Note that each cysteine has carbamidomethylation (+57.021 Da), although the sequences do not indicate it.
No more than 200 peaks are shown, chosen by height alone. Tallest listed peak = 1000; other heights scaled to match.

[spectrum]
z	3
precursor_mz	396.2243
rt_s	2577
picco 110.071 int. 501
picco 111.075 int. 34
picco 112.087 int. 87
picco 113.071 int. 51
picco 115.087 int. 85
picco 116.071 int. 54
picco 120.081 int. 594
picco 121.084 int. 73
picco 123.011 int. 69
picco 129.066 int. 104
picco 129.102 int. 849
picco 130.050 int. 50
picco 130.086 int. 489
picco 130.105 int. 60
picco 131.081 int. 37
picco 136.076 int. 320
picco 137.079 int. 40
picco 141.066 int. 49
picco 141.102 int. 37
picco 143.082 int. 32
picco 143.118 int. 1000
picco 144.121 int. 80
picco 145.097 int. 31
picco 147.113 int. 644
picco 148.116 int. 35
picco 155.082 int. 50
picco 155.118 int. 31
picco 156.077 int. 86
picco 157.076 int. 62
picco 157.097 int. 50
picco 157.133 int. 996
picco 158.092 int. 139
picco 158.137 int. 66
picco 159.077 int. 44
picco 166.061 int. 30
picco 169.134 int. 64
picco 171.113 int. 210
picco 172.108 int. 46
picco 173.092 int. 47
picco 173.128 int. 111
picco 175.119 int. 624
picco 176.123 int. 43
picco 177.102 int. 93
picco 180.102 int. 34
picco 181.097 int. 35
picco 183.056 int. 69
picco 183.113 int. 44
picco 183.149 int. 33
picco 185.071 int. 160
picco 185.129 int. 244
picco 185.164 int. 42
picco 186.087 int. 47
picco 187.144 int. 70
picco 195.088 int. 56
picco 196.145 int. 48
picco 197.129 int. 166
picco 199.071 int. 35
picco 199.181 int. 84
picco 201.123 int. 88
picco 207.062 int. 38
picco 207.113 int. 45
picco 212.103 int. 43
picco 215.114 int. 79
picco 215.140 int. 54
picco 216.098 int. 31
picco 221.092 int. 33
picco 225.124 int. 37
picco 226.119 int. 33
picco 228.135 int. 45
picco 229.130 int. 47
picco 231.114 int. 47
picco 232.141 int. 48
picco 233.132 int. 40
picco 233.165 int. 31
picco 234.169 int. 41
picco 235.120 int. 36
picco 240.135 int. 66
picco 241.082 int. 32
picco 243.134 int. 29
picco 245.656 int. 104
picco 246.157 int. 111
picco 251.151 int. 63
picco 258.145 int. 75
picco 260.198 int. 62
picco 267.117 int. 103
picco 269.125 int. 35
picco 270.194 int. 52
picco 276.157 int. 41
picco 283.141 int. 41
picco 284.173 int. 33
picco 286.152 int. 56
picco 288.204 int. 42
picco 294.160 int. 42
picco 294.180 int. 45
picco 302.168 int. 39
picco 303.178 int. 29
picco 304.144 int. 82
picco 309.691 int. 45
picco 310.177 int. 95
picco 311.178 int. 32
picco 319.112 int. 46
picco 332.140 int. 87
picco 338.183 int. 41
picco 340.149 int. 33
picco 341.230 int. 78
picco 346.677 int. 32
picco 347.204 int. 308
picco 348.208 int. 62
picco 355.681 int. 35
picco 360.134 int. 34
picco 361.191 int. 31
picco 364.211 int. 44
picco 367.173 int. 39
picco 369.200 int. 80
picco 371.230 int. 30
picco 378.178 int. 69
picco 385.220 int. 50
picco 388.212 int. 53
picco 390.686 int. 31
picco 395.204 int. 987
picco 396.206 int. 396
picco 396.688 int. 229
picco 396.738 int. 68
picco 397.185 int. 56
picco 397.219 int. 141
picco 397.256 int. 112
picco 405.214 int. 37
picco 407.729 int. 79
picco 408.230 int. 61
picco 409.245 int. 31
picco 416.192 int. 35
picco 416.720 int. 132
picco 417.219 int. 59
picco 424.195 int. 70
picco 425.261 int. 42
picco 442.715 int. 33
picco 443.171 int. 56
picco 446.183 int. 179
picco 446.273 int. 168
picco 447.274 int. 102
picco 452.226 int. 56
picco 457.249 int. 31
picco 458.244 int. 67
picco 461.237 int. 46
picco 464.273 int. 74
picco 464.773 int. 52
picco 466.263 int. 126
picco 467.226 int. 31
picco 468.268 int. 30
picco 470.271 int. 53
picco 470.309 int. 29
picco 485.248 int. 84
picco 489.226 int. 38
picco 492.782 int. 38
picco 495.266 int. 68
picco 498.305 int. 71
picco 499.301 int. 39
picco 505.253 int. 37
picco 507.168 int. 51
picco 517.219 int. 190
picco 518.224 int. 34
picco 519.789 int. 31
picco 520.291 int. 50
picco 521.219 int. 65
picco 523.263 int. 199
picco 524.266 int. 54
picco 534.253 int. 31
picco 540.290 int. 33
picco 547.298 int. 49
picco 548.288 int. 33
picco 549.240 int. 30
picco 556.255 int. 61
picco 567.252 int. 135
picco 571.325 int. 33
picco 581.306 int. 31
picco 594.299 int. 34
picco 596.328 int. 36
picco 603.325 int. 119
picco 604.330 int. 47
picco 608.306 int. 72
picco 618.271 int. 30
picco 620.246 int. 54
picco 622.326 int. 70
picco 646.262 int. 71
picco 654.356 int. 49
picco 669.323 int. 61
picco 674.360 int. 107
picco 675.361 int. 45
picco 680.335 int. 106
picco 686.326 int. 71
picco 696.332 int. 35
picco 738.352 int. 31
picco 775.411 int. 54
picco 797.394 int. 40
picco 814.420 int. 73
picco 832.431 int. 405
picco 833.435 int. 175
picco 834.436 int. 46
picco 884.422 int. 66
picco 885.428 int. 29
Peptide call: AIAVGTAHGVYK
Probability correct: 99%
Monoisotopic mass: 1185.6506 Da | Mass error: +0.4 ppm | Share of listed intensity explained: 31% | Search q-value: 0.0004 | Cleavage: one end was not made by the enzyme
Ion assignments:
a(2)	157.13
y(1)-H2O	129.10
y(1)	147.11
H immonium	110.07
y(1)-NH3	130.09
y(8)	832.43
Y immonium	136.08
b(2)	185.13
y(8) isotope	833.44
y(8)^2	416.72
y(4)	466.26
y(5)	603.33
y(6)	674.36
y(2)	310.18
int VGT	258.15
y(8)-H2O	814.42
int VGT-H2O	240.14
a(2) isotope	158.14
y(1)-H2O isotope	130.11
y(8)^2 isotope	417.22
y(7)	775.41
y(7)^2	388.21
y(5) isotope	604.33
y(8) 2nd isotope	834.44
y(6) isotope	675.36
int AVG	228.14
Y immonium isotope	137.08
y(5)^2	302.17
int GTAH	367.17
y(4)-NH3^2	225.12
y(1) isotope	148.12
H immonium isotope	111.08
y(2) isotope	311.18
y(3)	409.25
y(9)-H2O^2	457.25

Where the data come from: Digest: trypsin. Mass spectrometer: Orbitrap Exploris 480. Fragmentation method: HCD.